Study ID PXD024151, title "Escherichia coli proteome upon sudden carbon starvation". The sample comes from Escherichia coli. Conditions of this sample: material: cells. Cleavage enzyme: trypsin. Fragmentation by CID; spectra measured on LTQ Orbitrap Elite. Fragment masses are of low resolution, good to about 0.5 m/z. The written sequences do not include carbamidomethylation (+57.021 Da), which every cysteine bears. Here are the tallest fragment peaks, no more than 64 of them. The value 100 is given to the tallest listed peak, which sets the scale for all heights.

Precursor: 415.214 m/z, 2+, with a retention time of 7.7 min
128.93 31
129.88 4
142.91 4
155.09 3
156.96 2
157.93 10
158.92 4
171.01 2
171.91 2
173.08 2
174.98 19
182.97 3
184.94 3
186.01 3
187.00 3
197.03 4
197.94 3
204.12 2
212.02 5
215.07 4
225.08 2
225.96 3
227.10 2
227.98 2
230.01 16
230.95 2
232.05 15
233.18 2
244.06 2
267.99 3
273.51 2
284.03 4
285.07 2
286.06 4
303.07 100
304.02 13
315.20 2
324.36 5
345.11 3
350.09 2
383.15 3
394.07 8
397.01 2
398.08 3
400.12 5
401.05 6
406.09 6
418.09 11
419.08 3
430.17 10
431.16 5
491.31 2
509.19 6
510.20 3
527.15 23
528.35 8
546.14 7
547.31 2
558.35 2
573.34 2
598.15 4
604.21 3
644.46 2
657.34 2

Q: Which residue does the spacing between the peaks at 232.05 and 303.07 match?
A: Measured gap 71.02 versus residue mass 71.04: a match to alanine (A).

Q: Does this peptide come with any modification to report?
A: Yes; cyclisation to pyroglutamate on the N-terminus.

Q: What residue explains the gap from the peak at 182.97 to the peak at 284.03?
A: Delta = 101.06; match: threonine (T) (residue mass 101.05).

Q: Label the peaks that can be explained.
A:
| m/z | ion |
|---|---|
| 156.96 | y1-H2O |
| 157.93 | y1-NH3 |
| 174.98 | y1 |
| 182.97 | b2 |
| 232.05 | y2 |
| 284.03 | b3 |
| 286.06 | y3-NH3 |
| 303.07 | y3 |
| 394.07 | b4-H2O |
| 400.12 | y4-H2O |
| 401.05 | y4-NH3 |
| 418.09 | y4 |
| 419.08 | y4 isotope |
| 509.19 | b5-H2O |
| 527.15 | b5 |
| 546.14 | y5 |
| 547.31 | y5 isotope |
| 598.15 | b6 |

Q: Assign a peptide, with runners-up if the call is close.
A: (-17.03)-QATKDAGR, confident, 99%

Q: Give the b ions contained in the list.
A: b2, b3, b5 and b6.